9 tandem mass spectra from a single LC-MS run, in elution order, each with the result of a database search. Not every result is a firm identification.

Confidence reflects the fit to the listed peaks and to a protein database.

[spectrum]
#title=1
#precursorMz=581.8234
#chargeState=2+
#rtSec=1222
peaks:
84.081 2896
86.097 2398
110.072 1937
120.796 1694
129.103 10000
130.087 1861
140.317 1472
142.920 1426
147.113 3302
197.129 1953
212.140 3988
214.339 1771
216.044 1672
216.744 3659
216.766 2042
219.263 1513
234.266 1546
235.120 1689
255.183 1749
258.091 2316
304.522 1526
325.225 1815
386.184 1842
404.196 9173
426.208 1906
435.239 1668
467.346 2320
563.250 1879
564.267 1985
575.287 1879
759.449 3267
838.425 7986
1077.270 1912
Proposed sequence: [Delta:H(2)C(2)]-IGKPHTVPC[Carbamidomethyl]K
Estimated confidence: 35%
Competing matches: none
Peak identities:
Imm-K-NH3: 84.081
Imm-L/I: 86.097
Imm-H: 110.072
y1-H2O: 129.103
y1-NH3: 130.087
y1: 147.113
b2: 197.129
b3: 325.225
y3-H2O: 386.184
y3: 404.196
int PHTV: 435.239
b7: 759.449
y7: 838.425

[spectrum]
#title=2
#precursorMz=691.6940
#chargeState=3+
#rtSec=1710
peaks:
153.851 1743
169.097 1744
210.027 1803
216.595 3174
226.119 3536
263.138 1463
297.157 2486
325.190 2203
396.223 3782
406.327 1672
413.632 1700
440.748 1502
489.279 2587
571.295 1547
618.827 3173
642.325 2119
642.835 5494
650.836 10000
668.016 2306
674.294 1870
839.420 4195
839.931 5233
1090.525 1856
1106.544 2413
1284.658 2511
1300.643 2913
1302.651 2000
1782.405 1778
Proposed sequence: APQVYTIPPPKEQM[Dioxidation]AKDK
Estimated confidence: 35%
Competing matches: none
Peak identities:
b2: 169.097
b3: 297.157
b4: 396.223
b6-H2O: 642.325
y11²⁺: 650.836
y17³⁺: 668.016
y14²⁺: 839.420
y9: 1106.544
y11: 1300.643

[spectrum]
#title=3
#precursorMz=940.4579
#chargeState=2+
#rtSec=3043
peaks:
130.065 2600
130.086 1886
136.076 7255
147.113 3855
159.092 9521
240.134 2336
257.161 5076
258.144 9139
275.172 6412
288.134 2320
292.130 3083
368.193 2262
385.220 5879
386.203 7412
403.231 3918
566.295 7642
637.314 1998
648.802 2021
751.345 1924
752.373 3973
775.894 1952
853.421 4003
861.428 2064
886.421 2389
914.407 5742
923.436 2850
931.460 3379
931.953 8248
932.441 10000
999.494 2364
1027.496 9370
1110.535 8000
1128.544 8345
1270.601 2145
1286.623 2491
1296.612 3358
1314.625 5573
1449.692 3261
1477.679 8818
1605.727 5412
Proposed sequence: ASGNIH[Carbamidomethyl]NYLTWYQQK
Estimated confidence: 70%
Competing matches: none
Peak identities:
y1-NH3: 130.086
Imm-Y: 136.076
y1: 147.113
Imm-W: 159.092
y2-H2O: 257.161
y2-NH3: 258.144
y2: 275.172
int TW: 288.134
int YQ: 292.130
y3-H2O: 385.220
y3-NH3: 386.203
y3: 403.231
y4: 566.295
b7: 751.345
y5: 752.373
y11²⁺: 775.894
y6: 853.421
y13²⁺: 861.428
a8: 886.421
b8: 914.407
parent-H2O²⁺: 931.460
parent-NH3²⁺: 931.953
b9: 1027.496
b10-H2O: 1110.535
b10: 1128.544
a11: 1286.623
b11-H2O: 1296.612
b11: 1314.625
a12: 1449.692
b12: 1477.679

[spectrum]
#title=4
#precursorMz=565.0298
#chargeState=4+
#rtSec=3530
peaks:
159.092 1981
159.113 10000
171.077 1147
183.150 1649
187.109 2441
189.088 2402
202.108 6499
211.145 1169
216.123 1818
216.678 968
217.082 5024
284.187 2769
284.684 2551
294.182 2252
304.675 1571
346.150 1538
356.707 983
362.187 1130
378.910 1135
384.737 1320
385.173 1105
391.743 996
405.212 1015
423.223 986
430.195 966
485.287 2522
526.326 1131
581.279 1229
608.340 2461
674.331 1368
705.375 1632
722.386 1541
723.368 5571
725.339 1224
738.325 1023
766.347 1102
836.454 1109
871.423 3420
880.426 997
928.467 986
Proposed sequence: SVSELPIM[Oxidation]HQ[Ammonia-loss]DWLNGKEFK
Estimated confidence: 25%
Competing matches: none
Peak identities:
Imm-W: 159.092
a2: 159.113
b2: 187.109
y2: 294.182
y5²⁺: 304.675
b4-H2O: 385.173
y3-H2O: 405.212
y3: 423.223
y14³⁺: 581.279
y5: 608.340
y6: 722.386
y12²⁺: 766.347
y14²⁺: 871.423

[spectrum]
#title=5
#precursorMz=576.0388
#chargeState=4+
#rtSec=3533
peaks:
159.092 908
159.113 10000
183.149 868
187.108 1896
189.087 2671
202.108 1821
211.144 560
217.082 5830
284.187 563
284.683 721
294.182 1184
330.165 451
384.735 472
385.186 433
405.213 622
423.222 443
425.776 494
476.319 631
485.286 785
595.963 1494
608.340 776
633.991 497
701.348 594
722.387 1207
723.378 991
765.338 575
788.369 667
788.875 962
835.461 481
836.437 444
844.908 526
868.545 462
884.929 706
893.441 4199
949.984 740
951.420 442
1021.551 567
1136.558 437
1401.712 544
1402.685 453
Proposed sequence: not identified

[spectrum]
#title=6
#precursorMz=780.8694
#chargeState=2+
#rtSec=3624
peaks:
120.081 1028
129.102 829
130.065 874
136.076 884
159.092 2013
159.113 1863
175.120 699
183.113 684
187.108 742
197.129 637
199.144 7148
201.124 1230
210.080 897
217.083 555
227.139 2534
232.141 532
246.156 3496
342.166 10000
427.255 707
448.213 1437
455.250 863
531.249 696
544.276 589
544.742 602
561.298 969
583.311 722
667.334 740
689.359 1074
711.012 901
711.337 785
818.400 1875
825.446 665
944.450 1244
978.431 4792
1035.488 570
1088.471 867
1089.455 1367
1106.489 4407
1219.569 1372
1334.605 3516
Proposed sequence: [Delta:H(2)C(2)]-SLDIQC[Carbamidomethyl]EQLSDAR
Estimated confidence: 70%
Competing matches: none
Peak identities:
y1: 175.120
int LS-H2O: 183.113
a2: 199.144
int LS: 201.124
b2: 227.139
y2: 246.156
b3: 342.166
a4: 427.255
y4: 448.213
b4: 455.250
y5-NH3: 544.276
y9-H2O²⁺: 544.742
y5: 561.298
b5: 583.311
y6: 689.359
y7: 818.400
y8: 978.431
y9-H2O: 1088.471
y9-NH3: 1089.455
y9: 1106.489
y10: 1219.569
y11: 1334.605

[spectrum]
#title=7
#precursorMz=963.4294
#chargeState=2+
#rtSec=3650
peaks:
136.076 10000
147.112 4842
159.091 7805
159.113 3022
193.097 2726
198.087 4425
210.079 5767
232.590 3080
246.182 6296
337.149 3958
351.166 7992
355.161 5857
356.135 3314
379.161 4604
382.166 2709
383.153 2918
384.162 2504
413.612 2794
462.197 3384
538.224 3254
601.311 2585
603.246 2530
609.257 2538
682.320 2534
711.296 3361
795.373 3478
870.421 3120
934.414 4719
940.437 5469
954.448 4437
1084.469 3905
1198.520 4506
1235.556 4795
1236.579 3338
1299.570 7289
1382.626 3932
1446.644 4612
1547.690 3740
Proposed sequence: ASGYTFTTYWM[Oxidation]HW[Dioxidation]VK
Estimated confidence: 80%
Competing matches: ASGYTFTTYW[Oxidation]MHW[Dioxidation]VK (prob. 5%)
Peak identities, taking the likeliest candidate:
Imm-Y: 136.076
y1: 147.112
Imm-W: 159.091
b3-H2O: 198.087
y2: 246.182
a4: 351.166
int HW[Dioxidation]: 356.135
b4: 379.161
b5-H2O: 462.197
y4: 601.311
b6-H2O: 609.257
y6-CH4SO: 870.421
y6: 934.414
y8: 1198.520
y9: 1299.570
y10: 1446.644
y11: 1547.690

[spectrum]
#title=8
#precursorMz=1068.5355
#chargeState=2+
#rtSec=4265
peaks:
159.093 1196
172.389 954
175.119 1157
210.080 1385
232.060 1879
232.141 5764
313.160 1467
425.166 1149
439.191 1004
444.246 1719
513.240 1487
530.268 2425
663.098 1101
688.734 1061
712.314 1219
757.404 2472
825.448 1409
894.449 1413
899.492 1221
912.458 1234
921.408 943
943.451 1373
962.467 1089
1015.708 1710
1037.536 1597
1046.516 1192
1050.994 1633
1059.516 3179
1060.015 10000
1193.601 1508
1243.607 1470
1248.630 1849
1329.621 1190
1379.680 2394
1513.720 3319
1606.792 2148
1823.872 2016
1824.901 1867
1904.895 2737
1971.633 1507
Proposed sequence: [Formyl]-QRPGQGLEWIGEINPSNGR
Estimated confidence: 35%
Competing matches: none
Peak identities:
Imm-W: 159.093
y1: 175.119
y2: 232.141
b2: 313.160
y5-NH3: 513.240
y5: 530.268
y7: 757.404
b8: 894.449
y17²⁺: 912.458
y9: 943.451
parent-H2O²⁺: 1059.516
parent-NH3²⁺: 1060.015
b10: 1193.601
b12: 1379.680
b14: 1606.792
y17: 1823.872
b17: 1904.895

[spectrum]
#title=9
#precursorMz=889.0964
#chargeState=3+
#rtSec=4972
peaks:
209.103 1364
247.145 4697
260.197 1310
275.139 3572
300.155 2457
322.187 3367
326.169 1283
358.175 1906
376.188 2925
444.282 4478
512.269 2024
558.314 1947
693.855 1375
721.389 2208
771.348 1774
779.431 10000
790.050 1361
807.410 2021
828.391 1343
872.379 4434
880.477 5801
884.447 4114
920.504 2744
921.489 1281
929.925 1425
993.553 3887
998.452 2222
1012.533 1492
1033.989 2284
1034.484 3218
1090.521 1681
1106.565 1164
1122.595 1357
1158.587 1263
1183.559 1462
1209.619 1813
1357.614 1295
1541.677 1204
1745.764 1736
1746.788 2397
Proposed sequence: GLEWLAHIWW[Dioxidation]DDDKYYNPALK
Estimated confidence: 30%
Competing matches: none
Peak identities:
y2: 260.197
b3: 300.155
int LAH: 322.187
y12-H2O²⁺: 771.348
b7: 807.410
b8: 920.504
y14²⁺: 929.925
y15²⁺: 998.452
y16²⁺: 1033.989
y16²⁺ isotope: 1034.484
y17²⁺: 1090.521
b9: 1106.565
y18²⁺: 1183.559
y12-H2O: 1541.677
y13: 1745.764

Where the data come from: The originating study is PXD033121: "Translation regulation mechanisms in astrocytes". The sample was obtained from Mus musculus. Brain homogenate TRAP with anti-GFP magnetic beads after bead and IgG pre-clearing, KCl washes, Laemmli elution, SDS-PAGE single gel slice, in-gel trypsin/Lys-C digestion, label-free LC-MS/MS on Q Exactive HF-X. The protease here was trypsin. Fragmented using HCD.